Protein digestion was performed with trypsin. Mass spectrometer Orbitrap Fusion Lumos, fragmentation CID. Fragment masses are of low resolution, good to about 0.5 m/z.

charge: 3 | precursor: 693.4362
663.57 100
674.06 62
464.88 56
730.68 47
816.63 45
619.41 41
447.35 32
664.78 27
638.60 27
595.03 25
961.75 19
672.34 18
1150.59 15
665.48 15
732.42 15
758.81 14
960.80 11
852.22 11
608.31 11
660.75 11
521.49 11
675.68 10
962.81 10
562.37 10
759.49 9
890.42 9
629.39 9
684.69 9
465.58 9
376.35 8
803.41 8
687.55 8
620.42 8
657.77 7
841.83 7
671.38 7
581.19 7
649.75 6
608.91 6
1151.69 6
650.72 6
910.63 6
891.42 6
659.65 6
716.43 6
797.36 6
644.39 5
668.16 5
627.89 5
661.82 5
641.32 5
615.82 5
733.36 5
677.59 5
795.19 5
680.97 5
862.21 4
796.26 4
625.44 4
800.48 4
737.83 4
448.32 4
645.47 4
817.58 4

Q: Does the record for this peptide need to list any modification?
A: Yes. Modification(s): a TMT 6/10/11-plex tag on the N-terminus, a TMT 6/10/11-plex tag on K2 and a TMT 6/10/11-plex tag on K13.

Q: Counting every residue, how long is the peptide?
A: Residue count: 13.

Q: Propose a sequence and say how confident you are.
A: {"[TMT6plex]-IK[TMT6plex]LDLFSALGDAK[TMT6plex]": "very high"}

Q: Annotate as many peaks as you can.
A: y1 (376.35), y2 (447.35), y2 isotope (448.32), b4++ (464.88), b5++ (521.49), y3 (562.37), b6++ (595.03), y4 (619.41), y4 isotope (620.42), b7-H2O++ (629.39), b7++ (638.60), b8++ (674.06), b9++ (730.68), y5 (732.42), y5 isotope (733.36), b10++ (758.81), y6 (803.41), b11++ (816.63), b12++ (852.22), y7 (890.42), y7 isotope (891.42), b4-H2O (910.63), y9 (1150.59), y9 isotope (1151.69)

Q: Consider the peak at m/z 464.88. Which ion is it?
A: The peak at m/z 464.88 comes from b4++, that is, the first 4 residues (IKLD), charge 2+.

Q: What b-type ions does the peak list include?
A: b4, b5, b6, b7, b8, b9, b10, b11 and b12.

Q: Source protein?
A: Macoilin (MACO1, Q8N5G2), residues 578 to 590.